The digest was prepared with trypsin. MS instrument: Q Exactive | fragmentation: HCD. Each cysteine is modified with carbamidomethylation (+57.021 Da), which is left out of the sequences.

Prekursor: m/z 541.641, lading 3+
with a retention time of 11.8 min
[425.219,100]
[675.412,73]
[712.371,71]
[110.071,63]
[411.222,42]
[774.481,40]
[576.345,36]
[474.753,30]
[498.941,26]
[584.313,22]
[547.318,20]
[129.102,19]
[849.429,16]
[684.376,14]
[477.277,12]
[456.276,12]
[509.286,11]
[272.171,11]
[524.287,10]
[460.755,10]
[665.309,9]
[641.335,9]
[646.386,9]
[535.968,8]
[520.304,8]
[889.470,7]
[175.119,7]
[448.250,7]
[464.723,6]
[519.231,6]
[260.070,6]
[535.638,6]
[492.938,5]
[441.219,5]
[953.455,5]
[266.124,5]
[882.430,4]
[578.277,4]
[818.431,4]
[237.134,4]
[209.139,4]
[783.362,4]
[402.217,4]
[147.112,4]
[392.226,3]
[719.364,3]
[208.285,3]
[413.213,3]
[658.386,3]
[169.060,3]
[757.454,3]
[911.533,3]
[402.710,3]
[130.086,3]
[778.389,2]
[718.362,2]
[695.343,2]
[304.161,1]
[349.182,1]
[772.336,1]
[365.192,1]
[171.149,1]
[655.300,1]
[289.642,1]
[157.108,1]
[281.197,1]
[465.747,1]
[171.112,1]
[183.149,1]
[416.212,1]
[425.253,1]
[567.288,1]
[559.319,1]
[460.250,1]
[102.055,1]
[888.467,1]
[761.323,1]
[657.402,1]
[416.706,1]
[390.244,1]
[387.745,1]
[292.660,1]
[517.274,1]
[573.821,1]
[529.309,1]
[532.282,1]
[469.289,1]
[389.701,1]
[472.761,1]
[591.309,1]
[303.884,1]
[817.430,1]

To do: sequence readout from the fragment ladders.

The precursor, m/z 541.641 with charge state 3+, has neutral mass 1621.901 Da.

Reading from the C-terminal end, the y series starts at water plus a proton (19.018):
y1 147.112: +128.094 = K
y3 390.244: +243.132 = a gap that could be D + K, or R + S
y4 477.277: +87.033 = S
y5 576.345: +99.068 = V
y6 675.412: +99.067 = V
y7 774.481: +99.069 = V
y8 911.533: +137.052 = H
From: last y ion; to: whole peptide (MH+); difference: 711.38 = an unassigned stretch

Beginning at a proton (1.007), read the b ions from the N-terminus:
b? 469.289: +468.282 = an unassigned stretch
b? 584.313: +115.024 = D
b? 641.335: +57.022 = G
b? 712.371: +71.036 = A
b? 849.429: +137.058 = H

These steps get as far as [gap 468.282]DGAHVVVS[gap 243.132]K, leaving the gaps open.

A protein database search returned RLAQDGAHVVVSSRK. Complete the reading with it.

468.282 Da is RLAQ, whose residues add up to 468.281.
243.132 Da is SR, whose residues add up to 243.133.
Whole peptide: calculated 1621.901 Da, measured 1621.901.

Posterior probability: 0.99
Peak assignments:
110.071 Imm-H
129.102 y1-H2O
130.086 y1-NH3
147.112 y1
209.139 HV-CO internal
237.134 HV internal
266.124 GAH internal
292.660 b5(2+)
365.192 GAHV internal
387.745 y7(2+)
390.244 y3
416.212 b8-H2O(2+)
416.706 b8-NH3(2+)
425.219 b8(2+)
456.276 y8(2+)
460.250 y4-NH3
465.747 b9-H2O(2+)
469.289 b4
474.753 b9(2+)
477.277 y4
520.304 y10(2+)
524.287 b10(2+)
535.638 parent-H2O(3+)
535.968 parent-NH3(3+)
559.319 y5-NH3
567.288 b5-NH3
573.821 b11(2+)
576.345 y5
584.313 b5
641.335 b6
657.402 y6-H2O
658.386 y6-NH3
675.412 y6
684.376 a7
695.343 b7-NH3
712.371 b7
757.454 y7-NH3
774.481 y7
849.429 b8
911.533 y8